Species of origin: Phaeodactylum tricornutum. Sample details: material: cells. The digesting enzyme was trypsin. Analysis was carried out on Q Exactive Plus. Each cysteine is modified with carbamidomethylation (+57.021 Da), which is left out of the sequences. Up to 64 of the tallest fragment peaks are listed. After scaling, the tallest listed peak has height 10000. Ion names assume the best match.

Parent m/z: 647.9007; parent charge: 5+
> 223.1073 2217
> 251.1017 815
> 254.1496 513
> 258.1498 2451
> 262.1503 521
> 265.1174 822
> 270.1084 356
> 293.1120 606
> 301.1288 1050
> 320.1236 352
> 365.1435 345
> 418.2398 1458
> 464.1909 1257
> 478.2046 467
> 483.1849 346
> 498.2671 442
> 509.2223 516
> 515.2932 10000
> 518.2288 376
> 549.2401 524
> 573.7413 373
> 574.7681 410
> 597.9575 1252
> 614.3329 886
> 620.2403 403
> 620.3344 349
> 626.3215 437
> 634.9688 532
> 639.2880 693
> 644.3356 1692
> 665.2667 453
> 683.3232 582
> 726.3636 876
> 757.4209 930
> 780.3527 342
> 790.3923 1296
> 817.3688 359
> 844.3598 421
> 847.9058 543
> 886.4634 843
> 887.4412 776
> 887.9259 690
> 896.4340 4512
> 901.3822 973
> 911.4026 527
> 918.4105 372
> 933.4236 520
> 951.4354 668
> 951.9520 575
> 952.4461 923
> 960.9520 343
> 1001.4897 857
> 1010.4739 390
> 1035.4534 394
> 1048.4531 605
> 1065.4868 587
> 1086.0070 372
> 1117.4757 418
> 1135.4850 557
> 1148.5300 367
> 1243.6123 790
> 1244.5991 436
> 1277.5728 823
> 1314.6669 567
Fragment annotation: {"223.1073": "internal-SY-CO", "251.1017": "internal-SY", "254.1496": "internal-PVG", "258.1498": "y5 2+", "262.1503": "y2", "265.1174": "internal-YE-CO", "270.1084": "internal-PDG", "293.1120": "internal-YE", "301.1288": "internal-YH", "365.1435": "b3", "418.2398": "y4", "464.1909": "internal-YYH", "478.2046": "internal-PDGAH", "498.2671": "y5-NH3", "515.2932": "y5", "549.2401": "internal-PDGAHA", "597.9575": "y17 3+", "626.3215": "y6-H2O", "644.3356": "y6", "665.2667": "b5", "726.3636": "y13 2+", "757.4209": "y7", "790.3923": "y15 2+", "844.3598": "b7-NH3", "847.9058": "y16 2+", "886.4634": "y8", "887.9259": "y17-NH3 2+", "896.4340": "y17 2+", "901.3822": "b8-NH3", "918.4105": "b8", "951.9520": "y18-H2O 2+", "952.4461": "y18-NH3 2+", "960.9520": "y18 2+", "1001.4897": "y9", "1048.4531": "b9-NH3", "1065.4868": "b9", "1086.0070": "y20 2+", "1135.4850": "b10-NH3", "1314.6669": "y12"}
ID: SNYYHPVGFSYEPDGAHANKDELEPGVSR
Estimated confidence: very high, 99%
Modifications: none | Intensity explained: 78% | Backbone bonds with an ion: 17 of 28 | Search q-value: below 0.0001 | Species: Phaeodactylum tricornutum | Observed mass: 3234.467 Da | Stretches of unproven order: S1-Y3, Y4-H5, P6-G8, S10-Y11, G15-A16, A18-K20, G26-V27, S28-R29